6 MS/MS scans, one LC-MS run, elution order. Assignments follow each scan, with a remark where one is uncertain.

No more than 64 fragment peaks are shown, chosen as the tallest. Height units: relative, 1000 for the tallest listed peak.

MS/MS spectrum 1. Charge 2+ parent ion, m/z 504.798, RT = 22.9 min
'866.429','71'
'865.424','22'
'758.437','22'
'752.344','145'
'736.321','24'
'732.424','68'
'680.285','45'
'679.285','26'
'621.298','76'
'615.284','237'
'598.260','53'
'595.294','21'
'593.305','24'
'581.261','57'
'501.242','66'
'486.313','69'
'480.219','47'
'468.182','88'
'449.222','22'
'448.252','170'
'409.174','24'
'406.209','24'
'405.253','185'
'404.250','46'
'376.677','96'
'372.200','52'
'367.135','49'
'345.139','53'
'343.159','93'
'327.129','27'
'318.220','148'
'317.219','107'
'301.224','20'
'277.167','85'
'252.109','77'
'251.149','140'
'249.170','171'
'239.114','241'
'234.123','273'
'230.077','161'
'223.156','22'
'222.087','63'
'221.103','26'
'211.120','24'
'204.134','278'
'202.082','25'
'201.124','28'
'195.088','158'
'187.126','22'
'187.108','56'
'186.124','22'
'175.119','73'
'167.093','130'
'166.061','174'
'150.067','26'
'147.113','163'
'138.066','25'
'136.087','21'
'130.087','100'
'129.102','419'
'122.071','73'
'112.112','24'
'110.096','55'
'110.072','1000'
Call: unassigned
Measured neutral mass: 1007.581 Da

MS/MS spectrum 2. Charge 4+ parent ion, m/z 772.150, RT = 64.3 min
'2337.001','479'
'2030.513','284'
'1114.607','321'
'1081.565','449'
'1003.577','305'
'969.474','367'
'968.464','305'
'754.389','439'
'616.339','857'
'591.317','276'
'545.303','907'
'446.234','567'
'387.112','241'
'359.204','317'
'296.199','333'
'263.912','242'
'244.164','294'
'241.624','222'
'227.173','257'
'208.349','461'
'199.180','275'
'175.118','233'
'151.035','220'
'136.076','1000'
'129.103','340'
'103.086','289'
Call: RSALYYVDLIGGKC[+57.0215]ELLSDDSLAVSSPR picked at isotope +1 90%
Bond coverage: 8 of 27; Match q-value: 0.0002; Measured neutral mass: 3084.571 Da (M+1 peak)
Fragment ions: {"y1": 175.118, "y3": 359.204, "y4": 446.234, "y5": 545.303, "y6": 616.339, "b5": 591.317, "b6": 754.389, "b9": 1081.565, "internal LI-CO": 199.180, "internal LI": 227.173, "imm Y": 136.076}

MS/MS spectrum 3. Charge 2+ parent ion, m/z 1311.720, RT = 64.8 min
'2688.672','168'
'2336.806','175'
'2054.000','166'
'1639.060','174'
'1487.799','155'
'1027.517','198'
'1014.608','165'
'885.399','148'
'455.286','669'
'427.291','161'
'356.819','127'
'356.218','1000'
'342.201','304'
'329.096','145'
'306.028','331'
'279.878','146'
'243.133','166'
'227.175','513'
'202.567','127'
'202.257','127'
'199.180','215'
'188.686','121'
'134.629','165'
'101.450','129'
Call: LLEVIPSQYSSPTTIATVMNLSKK picked at isotope +2 40%; LLEVIPSQYSSPTTIATVMN[+0.9840]LSKK picked at isotope +1 10%; LLEVIPSQ[+0.9840]YSSPTTIATVMNLSKK picked at isotope +1 5%
The extra dalton could be deamidation or an isotope peak.
Measured neutral mass: 2621.425 Da (M+2 peak)
Fragment ions for the first candidate: {"b2": 227.175, "b3": 356.218, "b4": 455.286, "a2": 199.180, "a4": 427.291, "internal LE": 243.133, "internal LEV": 342.201}

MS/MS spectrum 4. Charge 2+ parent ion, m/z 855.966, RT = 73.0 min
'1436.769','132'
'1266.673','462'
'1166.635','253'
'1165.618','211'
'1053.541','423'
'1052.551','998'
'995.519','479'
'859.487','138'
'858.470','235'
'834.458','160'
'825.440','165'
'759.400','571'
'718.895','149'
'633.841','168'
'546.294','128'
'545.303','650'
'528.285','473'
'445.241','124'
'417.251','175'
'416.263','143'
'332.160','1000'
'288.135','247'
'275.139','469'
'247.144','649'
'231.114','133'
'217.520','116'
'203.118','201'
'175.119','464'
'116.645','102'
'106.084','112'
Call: [+26.0157]-TFGLTLGHVVDEIQR 80%
Measured neutral mass: 1709.917 Da
Fragment ions: {"y1": 175.119, "y3": 416.263, "y4": 545.303, "y6": 759.400, "y7": 858.470, "y8": 995.519, "y9": 1052.551, "y10": 1165.618, "y11": 1266.673, "y11²⁺": 633.841, "y13": 1436.769, "y13²⁺": 718.895, "b2": 275.139, "b3": 332.160, "b4": 445.241, "b5": 546.294, "b11": 1166.635, "b5-H2O": 528.285, "a2": 247.144, "a4": 417.251}

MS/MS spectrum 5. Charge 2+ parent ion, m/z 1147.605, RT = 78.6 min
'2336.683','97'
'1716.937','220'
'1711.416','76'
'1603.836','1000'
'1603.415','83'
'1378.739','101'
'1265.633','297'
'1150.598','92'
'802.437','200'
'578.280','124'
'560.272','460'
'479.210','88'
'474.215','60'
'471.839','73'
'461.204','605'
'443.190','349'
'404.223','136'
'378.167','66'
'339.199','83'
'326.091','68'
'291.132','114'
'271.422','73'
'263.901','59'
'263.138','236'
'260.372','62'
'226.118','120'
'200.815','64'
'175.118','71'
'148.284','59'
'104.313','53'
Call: [+42.0106]-TFSTVLPQIDTTGQLFVQTR 40%
Measured neutral mass: 2293.195 Da
Fragment ions: {"y1": 175.118, "y3": 404.223, "y11": 1265.633, "y12": 1378.739, "y14": 1603.836, "y14²⁺": 802.437, "y15": 1716.937, "b2": 291.132, "b3": 378.167, "b4": 479.210, "b5": 578.280, "b4-H2O": 461.204, "b5-H2O": 560.272, "a2": 263.138, "internal PQ": 226.118, "internal LPQ": 339.199}

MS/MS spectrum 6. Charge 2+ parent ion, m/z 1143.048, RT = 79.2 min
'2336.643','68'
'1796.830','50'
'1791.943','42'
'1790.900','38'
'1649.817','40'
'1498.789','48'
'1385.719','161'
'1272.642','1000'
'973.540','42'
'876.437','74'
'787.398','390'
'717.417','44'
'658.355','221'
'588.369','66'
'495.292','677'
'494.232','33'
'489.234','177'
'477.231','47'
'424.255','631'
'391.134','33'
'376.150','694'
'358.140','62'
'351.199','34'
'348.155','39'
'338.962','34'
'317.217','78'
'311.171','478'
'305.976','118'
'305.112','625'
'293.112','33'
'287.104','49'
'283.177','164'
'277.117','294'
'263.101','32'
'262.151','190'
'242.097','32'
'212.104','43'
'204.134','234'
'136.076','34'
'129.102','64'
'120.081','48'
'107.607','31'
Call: [+42.0106]-DFAIFGFDEDLQQEGTLLGK 40%
Measured neutral mass: 2284.081 Da
Fragment ions: {"y2": 204.134, "y3": 317.217, "y6": 588.369, "y7": 717.417, "y9": 973.540, "y15": 1649.817, "b2": 305.112, "b3": 376.150, "b4": 489.234, "y1-H2O": 129.102, "b2-H2O": 287.104, "b3-H2O": 358.140, "a2": 277.117, "a3": 348.155, "imm F": 120.081}

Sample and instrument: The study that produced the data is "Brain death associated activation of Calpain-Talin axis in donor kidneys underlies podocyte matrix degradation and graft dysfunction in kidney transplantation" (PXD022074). Sample organism: Homo sapiens. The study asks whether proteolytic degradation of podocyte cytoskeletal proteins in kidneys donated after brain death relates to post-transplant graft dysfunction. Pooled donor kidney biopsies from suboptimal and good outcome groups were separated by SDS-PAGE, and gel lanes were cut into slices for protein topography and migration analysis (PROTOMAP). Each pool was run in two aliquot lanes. Experimental condition: run type: fraction series; material: kidney cortex biopsy, pooled; fraction: gel slice 09. The digesting enzyme was trypsin. Instrument of acquisition: Q Exactive HF.